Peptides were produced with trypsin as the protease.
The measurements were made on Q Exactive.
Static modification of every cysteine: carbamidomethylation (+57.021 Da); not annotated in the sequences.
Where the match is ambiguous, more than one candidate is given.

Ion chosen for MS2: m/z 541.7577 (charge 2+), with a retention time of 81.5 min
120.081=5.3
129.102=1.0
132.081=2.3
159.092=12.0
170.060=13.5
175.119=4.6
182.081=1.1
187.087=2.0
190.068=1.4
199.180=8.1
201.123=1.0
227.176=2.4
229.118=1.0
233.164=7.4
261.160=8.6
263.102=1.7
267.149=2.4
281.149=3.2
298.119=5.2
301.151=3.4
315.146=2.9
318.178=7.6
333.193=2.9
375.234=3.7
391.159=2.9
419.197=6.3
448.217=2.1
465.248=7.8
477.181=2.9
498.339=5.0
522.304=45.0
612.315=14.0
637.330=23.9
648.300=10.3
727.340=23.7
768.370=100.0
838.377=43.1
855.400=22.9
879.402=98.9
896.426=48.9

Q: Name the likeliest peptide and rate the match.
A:
1) WQMN[Deamidated]FTVR: 99%

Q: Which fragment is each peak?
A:
y1 +R 175.12
y3 +TV 375.23
y4 +F 522.30
y5 +N[Deamidated] 637.33
y6 +M 768.37
y7 +Q 896.43
b2 +WQ 315.15
y7-NH3 879.40
b2-NH3 298.12
TV internal 201.12
N[Deamidated]F internal 263.10
imm(F) 120.08
imm(W) 159.09

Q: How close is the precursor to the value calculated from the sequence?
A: By calculation the m/z is 541.7580, which means an error of -0.6 ppm.

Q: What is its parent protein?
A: Lysosome-associated membrane glycoprotein 2 (LAMP2, P13473), residues 46 to 53.